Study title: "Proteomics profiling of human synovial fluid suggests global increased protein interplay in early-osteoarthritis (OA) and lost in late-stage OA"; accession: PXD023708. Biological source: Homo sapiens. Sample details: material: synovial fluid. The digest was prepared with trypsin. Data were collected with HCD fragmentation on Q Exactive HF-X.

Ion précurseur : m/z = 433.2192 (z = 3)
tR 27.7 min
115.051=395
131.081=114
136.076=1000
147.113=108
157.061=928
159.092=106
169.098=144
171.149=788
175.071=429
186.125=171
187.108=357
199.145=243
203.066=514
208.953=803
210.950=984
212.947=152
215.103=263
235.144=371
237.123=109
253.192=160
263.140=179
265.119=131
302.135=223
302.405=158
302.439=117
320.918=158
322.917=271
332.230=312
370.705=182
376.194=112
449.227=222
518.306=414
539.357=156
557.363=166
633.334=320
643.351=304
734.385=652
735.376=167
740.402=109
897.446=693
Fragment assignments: 332.23 = y2+ | 518.31 = y3+ | 633.33 = y4+ | 734.39 = y5+ | 897.45 = y6+ | 449.23 = y6++ | 203.07 = b2+ | 302.14 = b3+ | 186.13 = y1-H2O+ | 187.11 = y1-NH3+ | 175.07 = a2+ | 136.08 = immonium Y | 159.09 = immonium W
Ranking:
  SDVVYTDWKK[Carbamidomethyl] [favoured, 70%]
  SDVVYTDWK[Carbamidomethyl]K [outside chance, 20%]
The peaks do not settle the modification site.
Species: Homo sapiens | Observed mass: 1296.636 Da